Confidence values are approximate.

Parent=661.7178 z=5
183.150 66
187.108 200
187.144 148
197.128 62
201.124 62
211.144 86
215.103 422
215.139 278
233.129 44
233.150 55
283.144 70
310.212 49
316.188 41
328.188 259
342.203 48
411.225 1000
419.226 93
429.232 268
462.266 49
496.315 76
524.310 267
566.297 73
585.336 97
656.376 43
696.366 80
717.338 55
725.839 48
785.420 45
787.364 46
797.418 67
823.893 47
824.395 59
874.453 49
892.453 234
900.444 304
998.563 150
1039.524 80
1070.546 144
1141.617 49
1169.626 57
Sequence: ISRVEAEDLGVYYC(cam)WQGTHFPQTFGGGTK isolated at M+1, probable
Modified residues: carbamidomethylation on C14
Elemental formula: C149H215N39O45S
Calculated monoisotopic mass: 3302.5455 Da
Explained intensity: 25%
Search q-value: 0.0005
Assignments:
| m/z | ion |
|---|---|
| 419.226 | y5 |
| 566.297 | y6 |
| 892.453 | y9 |
| 1039.524 | y10 |
| 201.124 | b2 |
| 585.336 | b5 |
| 656.376 | b6 |
| 785.420 | b7 |
| 900.444 | b8 |
| 1070.546 | b10 |
| 1169.626 | b11 |
| 874.453 | y9-H2O |
| 1141.617 | a11 |

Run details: The sample was digested using trypsin. The measurements used Q Exactive as the mass spectrometer and HCD for fragmentation.